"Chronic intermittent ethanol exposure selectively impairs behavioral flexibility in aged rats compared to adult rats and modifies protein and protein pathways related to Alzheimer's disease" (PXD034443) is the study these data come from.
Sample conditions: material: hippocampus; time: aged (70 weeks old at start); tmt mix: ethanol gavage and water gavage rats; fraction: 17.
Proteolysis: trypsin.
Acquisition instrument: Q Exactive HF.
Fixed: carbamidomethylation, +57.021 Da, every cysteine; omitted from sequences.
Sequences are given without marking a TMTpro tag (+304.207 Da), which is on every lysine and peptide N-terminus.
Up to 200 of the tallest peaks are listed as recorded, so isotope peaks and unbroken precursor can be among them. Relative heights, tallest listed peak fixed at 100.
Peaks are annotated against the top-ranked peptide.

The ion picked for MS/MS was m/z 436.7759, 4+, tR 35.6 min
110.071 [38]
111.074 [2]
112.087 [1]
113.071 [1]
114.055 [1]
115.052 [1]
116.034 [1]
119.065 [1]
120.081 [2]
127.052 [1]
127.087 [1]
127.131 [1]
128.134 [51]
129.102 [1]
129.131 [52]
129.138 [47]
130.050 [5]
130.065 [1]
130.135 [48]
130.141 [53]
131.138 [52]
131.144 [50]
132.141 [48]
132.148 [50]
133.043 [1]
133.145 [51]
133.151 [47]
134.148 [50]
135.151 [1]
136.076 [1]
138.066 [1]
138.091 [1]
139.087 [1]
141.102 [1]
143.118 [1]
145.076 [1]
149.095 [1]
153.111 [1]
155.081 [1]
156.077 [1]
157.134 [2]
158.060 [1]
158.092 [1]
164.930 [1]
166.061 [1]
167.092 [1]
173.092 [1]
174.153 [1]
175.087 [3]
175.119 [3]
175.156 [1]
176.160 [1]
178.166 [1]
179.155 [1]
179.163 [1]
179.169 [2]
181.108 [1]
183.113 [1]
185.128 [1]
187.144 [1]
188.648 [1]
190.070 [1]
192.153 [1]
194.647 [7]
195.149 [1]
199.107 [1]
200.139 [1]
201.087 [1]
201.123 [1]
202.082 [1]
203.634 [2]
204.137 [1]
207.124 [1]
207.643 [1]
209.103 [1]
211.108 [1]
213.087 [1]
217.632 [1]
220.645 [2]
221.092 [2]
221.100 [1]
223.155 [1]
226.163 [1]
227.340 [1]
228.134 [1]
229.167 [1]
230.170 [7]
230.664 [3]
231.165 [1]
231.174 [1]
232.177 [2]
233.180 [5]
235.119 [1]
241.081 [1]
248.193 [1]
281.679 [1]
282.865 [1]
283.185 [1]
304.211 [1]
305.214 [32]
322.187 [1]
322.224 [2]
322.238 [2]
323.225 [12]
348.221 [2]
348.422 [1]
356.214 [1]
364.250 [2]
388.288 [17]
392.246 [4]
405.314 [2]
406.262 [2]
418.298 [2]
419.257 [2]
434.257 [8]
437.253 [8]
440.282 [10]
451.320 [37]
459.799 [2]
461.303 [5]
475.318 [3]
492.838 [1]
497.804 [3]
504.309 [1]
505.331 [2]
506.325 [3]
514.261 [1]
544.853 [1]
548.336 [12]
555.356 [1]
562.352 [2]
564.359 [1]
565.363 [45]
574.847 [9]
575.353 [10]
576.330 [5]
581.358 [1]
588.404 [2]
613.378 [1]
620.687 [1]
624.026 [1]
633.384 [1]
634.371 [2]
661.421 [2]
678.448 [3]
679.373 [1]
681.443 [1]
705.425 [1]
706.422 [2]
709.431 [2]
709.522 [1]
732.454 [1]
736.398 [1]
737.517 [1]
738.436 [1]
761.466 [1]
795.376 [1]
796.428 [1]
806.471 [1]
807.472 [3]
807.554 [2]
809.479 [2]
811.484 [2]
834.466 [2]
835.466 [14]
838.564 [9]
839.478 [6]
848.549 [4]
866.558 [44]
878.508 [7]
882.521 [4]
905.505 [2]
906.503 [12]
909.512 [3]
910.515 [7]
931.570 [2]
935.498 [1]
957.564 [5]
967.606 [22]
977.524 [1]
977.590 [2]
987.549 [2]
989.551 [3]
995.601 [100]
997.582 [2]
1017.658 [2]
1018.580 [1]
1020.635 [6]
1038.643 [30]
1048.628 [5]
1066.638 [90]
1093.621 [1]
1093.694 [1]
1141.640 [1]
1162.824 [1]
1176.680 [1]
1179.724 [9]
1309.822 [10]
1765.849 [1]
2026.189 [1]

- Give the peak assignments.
  451.320 = y1; 226.163 = y1++; 565.363 = y2; 283.185 = y2++; 678.448 = y3; 434.257 = b1; 866.558 = b2; 995.601 = b3; 1066.638 = b4; 1179.724 = b5; 548.336 = y2-NH3; 661.421 = y3-NH3; 732.454 = y4-NH3; 848.549 = b2-H2O; 977.590 = b3-H2O; 1048.628 = b4-H2O; 581.358 = b5-H2O++; 406.262 = a1; 838.564 = a2; 967.606 = a3; 1038.643 = a4; 157.134 = internal AL-CO; 173.092 = internal EA-CO; 185.128 = internal AL; 200.139 = internal LN-CO; 201.087 = internal EA; 228.134 = internal LN; 562.352 = internal KE; 305.214 = intact tag; 127.131 = reporter ion; 128.134 = reporter ion; 129.131 = reporter ion; 129.138 = reporter ion; 130.135 = reporter ion; 130.141 = reporter ion; 131.138 = reporter ion; 131.144 = reporter ion; 132.141 = reporter ion; 132.148 = reporter ion; 133.145 = reporter ion; 133.151 = reporter ion; 134.148 = reporter ion; 135.151 = reporter ion

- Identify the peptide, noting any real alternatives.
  {"EKEALNK": 0.99}

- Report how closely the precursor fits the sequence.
  The error is +1.9 ppm, given a calculated m/z of 436.7751.